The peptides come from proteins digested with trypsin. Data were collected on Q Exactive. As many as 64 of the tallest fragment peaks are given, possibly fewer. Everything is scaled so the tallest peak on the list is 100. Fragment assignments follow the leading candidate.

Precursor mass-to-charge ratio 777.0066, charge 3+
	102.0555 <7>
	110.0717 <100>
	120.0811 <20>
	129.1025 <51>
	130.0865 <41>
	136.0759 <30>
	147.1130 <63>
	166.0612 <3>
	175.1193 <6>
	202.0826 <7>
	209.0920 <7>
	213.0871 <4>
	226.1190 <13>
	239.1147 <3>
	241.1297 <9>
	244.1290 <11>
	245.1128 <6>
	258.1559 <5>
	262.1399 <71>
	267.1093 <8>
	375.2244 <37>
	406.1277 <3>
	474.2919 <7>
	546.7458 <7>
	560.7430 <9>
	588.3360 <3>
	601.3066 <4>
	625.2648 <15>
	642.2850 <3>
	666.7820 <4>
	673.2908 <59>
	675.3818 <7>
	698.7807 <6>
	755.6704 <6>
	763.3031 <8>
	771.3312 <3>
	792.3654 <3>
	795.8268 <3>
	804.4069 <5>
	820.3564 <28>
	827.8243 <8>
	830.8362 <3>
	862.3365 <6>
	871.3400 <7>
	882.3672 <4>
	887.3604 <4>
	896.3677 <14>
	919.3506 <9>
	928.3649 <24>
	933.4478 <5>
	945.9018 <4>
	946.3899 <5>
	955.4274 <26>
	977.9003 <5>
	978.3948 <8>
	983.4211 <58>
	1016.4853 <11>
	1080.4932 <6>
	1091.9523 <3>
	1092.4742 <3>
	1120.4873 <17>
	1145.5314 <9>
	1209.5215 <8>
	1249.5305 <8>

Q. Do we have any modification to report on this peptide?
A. Yes, the peptide has oxidation on M11.

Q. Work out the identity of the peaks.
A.
m/z 102.0555: Imm-E
m/z 110.0717: Imm-H
m/z 120.0811: Imm-F
m/z 129.1025: y1-H2O
m/z 130.0865: y1-NH3
m/z 136.0759: Imm-Y
m/z 147.1130: y1
m/z 202.0826: int SN
m/z 239.1147: int HE-CO
m/z 241.1297: b2-NH3
m/z 244.1290: y2-H2O
m/z 245.1128: y2-NH3
m/z 258.1559: b2
m/z 262.1399: y2
m/z 267.1093: int HE
m/z 375.2244: y3
m/z 406.1277: int EM[Oxidation]E
m/z 474.2919: y4
m/z 560.7430: b9^2
m/z 588.3360: y5
m/z 625.2648: b10^2
m/z 673.2908: b6
m/z 698.7807: b11^2
m/z 755.6704: precursor-CH4SO^3
m/z 763.3031: b12^2
m/z 771.3312: precursor-NH3^3
m/z 792.3654: a7
m/z 804.4069: y7
m/z 820.3564: b7
m/z 827.8243: b13^2
m/z 862.3365: b14-H2O^2
m/z 871.3400: b14^2
m/z 919.3506: b15-H2O^2
m/z 928.3649: b15^2
m/z 933.4478: y8
m/z 955.4274: a8
m/z 977.9003: b16^2
m/z 978.3948: b16^2 isotope
m/z 983.4211: b8
m/z 1016.4853: y9-CH4SO
m/z 1080.4932: y9
m/z 1091.9523: b18^2
m/z 1120.4873: b9
m/z 1145.5314: y10-CH4SO
m/z 1209.5215: y10
m/z 1249.5305: b10

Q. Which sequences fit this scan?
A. TREGNDFYHEM[Oxidation]EESNVLDK
How sure: confident

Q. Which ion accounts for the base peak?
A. What appears at m/z 110.0717 is Imm-H, namely the immonium ion of histidine.

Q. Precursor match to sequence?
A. That is an error of +0.7 ppm, since the calculated m/z is 777.0061.

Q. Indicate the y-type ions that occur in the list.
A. y1, y2, y3, y4, y5, y7, y8, y9 and y10.

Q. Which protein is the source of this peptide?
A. ATP synthase subunit beta (atpD, Q7WEM9), residues 189 to 207.